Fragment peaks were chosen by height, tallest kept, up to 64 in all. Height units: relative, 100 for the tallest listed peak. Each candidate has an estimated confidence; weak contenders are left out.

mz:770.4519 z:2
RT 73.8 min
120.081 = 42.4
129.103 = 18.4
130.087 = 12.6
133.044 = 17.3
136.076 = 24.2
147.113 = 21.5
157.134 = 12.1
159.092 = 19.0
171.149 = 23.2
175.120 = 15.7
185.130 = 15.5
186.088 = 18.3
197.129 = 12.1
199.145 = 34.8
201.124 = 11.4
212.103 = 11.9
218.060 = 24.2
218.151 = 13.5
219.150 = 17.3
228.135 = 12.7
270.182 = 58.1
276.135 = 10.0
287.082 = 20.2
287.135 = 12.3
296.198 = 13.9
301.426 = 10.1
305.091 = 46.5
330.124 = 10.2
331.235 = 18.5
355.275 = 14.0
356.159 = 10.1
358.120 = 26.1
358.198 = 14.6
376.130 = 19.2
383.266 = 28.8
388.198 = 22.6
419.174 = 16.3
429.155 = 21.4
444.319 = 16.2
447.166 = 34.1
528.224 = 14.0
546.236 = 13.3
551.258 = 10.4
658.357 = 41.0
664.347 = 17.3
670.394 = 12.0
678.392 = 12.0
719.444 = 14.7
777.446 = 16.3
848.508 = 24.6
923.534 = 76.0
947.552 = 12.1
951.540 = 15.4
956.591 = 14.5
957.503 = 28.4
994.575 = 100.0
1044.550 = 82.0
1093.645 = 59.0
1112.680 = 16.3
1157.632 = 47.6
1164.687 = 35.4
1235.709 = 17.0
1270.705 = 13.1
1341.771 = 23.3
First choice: VVAIISWIGSRPEL
Confidence: 99%
Runners-up: none in contention
Mods: none; Formula: C72H118N18O19; Calculated mass: 1538.8821 Da; Precursor error: +4.7 ppm; Explained intensity: 25%
Annotated peaks: 358.198 = y3; 658.357 = y6; 1044.550 = y9; 1157.632 = y10; 199.145 = b2; 270.182 = b3; 383.266 = b4; 1164.687 = b11-H2O; 171.149 = a2; 159.092 = imm. W

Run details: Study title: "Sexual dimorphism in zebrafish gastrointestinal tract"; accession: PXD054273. Species of origin: Danio rerio. The sample: material: gastrointestinal tract. Cleaved with trypsin. Instrument and fragmentation method: Q Exactive HF, HCD.